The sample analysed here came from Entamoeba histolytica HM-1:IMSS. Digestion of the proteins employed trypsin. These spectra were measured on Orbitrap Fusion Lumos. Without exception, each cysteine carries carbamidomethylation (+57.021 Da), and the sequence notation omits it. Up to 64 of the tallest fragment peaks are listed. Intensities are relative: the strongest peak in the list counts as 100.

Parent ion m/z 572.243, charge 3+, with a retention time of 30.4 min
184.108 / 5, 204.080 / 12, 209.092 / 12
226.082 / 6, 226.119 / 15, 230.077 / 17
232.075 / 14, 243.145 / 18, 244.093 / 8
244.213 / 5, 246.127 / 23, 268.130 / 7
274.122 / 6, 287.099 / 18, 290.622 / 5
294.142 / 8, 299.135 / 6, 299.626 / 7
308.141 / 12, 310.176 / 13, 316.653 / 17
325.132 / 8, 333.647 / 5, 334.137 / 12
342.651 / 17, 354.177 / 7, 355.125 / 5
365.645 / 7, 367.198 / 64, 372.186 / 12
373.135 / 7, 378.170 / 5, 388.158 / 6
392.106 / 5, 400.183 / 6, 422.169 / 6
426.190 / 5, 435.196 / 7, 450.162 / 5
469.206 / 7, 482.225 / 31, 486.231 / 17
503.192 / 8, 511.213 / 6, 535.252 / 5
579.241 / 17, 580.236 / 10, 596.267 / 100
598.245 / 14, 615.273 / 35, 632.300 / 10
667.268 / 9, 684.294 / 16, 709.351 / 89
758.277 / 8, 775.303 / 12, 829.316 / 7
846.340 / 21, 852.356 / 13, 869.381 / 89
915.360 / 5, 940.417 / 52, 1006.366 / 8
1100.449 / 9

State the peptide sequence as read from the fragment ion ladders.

Converting the precursor at m/z 572.243 (3+) to neutral mass gives 1713.707 Da.

y-ion ladder, read starting at the C-terminus, from H2O plus a proton (19.018):
y2 310.176: +291.158 = a mass that would fit K + Y
y3 367.198: +57.022 = G
y4 482.225: +115.027 = D
y5 596.267: +114.042 = N
y6 709.351: +113.084 = L/I
y7 869.381: +160.030 = C(+57.02)
y8 940.417: +71.036 = A
y9 1100.449: +160.032 = C(+57.02)
Difference between MH+ and the last y ion: 614.27 = a gap, not read here

b series, read from the N-terminus, starting from a proton (1.007):
b2 243.145: +242.138 = a mass that would fit E + L/I, or K + N
b3 372.186: +129.041 = E
b4 486.231: +114.045 = N
b5 615.273: +129.042 = E
b6 775.303: +160.030 = C(+57.02)
b7 846.340: +71.037 = A
b8 1006.366: +160.026 = C(+57.02)

Reading, N- to C-terminus: [242.138]ENECACLNDG[291.158] (unresolved stretches are given as masses). Each L may be isoleucine.

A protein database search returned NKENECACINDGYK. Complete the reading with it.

The gap of 242.138 is NK, calculated 242.138.
The gap of 291.158 is YK, calculated 291.158.
Total: 1713.709 Da calculated, 1713.707 Da from the precursor.

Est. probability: 99%
Fragment ions:
310.176 y(2)
367.198 y(3)
482.225 y(4)
596.267 y(5)
709.351 y(6)
869.381 y(7)
435.196 y(7)^2
940.417 y(8)
1100.449 y(9)
243.145 b(2)
372.186 b(3)
486.231 b(4)
615.273 b(5)
308.141 b(5)^2
775.303 b(6)
388.158 b(6)^2
846.340 b(7)
1006.366 b(8)
579.241 y(5)-NH3
852.356 y(7)-NH3
426.190 y(7)-H2O^2
226.119 b(2)-NH3
354.177 b(3)-H2O
469.206 b(4)-NH3
598.245 b(5)-NH3
299.135 b(5)-H2O^2
299.626 b(5)-NH3^2
758.277 b(6)-NH3
829.316 b(7)-NH3
204.080 internal-CA-CO
226.082 internal-EN-H2O
230.077 internal-ND
232.075 internal-CA
244.093 internal-EN
246.127 internal-CI-CO
274.122 internal-CI
287.099 internal-NDG
355.125 internal-ENE-H2O
373.135 internal-ENE
392.106 internal-CAC
400.183 internal-INDG
450.162 internal-NDGY
503.192 internal-CIND